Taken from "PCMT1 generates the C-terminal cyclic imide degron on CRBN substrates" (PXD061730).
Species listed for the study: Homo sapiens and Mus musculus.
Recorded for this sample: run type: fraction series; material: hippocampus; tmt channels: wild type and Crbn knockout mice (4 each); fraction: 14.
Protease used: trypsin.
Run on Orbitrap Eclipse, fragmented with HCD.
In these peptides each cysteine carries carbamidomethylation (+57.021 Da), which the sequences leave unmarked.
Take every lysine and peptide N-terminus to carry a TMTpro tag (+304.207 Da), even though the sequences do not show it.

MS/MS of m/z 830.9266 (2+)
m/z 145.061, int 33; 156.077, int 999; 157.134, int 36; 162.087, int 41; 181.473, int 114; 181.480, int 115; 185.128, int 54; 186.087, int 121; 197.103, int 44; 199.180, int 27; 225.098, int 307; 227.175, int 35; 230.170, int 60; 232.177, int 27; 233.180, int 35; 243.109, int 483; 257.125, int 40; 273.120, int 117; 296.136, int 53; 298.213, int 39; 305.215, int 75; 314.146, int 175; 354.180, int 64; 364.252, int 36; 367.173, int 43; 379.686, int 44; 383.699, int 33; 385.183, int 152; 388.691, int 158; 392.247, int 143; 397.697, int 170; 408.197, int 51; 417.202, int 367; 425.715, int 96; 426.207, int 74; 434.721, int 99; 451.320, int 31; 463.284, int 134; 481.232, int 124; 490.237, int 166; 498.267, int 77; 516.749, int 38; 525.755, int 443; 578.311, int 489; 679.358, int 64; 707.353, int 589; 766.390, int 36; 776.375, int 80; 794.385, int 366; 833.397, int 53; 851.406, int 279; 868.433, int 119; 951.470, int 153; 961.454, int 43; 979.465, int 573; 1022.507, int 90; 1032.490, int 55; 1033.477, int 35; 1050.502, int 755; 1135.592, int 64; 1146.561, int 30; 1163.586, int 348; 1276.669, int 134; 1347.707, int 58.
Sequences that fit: {"SADESGQALLAASH": "99%"}
Molecular formula: C63[13C]7H114N18[15N]2O26
Calculated monoisotopic mass: 1659.8389 Da
Cleavages seen: 13 of 13
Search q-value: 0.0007
Measured neutral mass: 1659.839 Da
Cleavage: one end was not made by the enzyme
Fragment matches:
145.061,internal-SG
156.077,y1
157.134,internal-AL-CO
185.128,internal-AL
186.087,internal-GQ
199.180,internal-LL-CO
225.098,y2-H2O
227.175,internal-LL
243.109,y2
257.125,internal-GQA
273.120,internal-SGQ
296.136,y3-H2O
298.213,internal-ALL
305.215,tag ion
314.146,y3
364.252,a1
367.173,y4-H2O
385.183,y4
392.247,b1
463.284,b2
498.267,y5
578.311,b3
679.358,a4
707.353,b4
766.390,a5
776.375,b5-H2O
794.385,b5
833.397,b6-H2O
851.406,b6
951.470,a7
961.454,b7-H2O
979.465,b7
1022.507,a8
1032.490,b8-H2O
1033.477,b8-NH3
1050.502,b8
1135.592,a9
1146.561,b9-NH3
1163.586,b9
1276.669,b10
1347.707,b11